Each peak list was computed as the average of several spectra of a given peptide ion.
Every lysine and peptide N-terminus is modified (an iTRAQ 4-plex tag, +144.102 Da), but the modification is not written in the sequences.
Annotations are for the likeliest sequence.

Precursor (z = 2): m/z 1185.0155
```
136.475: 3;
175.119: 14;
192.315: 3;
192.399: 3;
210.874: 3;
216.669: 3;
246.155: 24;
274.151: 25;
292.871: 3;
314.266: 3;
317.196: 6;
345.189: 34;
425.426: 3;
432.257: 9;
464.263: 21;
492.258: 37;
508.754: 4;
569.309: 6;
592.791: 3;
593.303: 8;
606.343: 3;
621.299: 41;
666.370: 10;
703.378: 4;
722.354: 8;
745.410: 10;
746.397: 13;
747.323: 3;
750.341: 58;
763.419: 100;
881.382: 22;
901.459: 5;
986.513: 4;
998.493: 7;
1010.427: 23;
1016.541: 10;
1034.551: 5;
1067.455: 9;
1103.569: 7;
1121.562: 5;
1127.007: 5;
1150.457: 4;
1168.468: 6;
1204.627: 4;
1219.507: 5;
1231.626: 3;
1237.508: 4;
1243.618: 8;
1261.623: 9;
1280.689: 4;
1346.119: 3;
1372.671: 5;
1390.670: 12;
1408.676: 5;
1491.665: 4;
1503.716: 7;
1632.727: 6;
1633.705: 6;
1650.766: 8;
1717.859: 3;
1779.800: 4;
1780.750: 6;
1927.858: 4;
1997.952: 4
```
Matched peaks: {"175.119": "y1 +R", "246.155": "y2 +A", "432.257": "y4 +SV", "569.309": "y5 +H", "666.370": "y6 +P", "763.419": "y7 +P", "1034.551": "y10 +PSS", "274.151": "b1 +E", "345.189": "b2 +A", "492.258": "b3 +F", "621.299": "b4 +E", "750.341": "b5 +E", "881.382": "b6 +M", "1010.427": "b7 +E", "1067.455": "b8 +G", "745.410": "y7-H2O", "746.397": "y7-NH3", "1016.541": "y10-H2O", "1103.569": "y11-H3PO4", "1261.623": "y13-H3PO4", "1390.670": "y14-H3PO4", "1650.766": "y16-H3PO4", "1779.800": "y17-H3PO4", "1237.508": "b10-H3PO4", "317.196": "a2", "464.263": "a3", "593.303": "a4", "722.354": "a5"}
Assignment: EAFEEMEGTS[+79.9663]PSSPPHSVAR (uncertain); else EAFEEMEGTSPSS[+79.9663]PPHSVAR (uncertain)
Positional isomers that this scan does not fully resolve.
Protein match: Tensin-1 (Tns1, E9Q0S6)

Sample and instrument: The specimen is from Mus musculus. The method of fragmentation was HCD.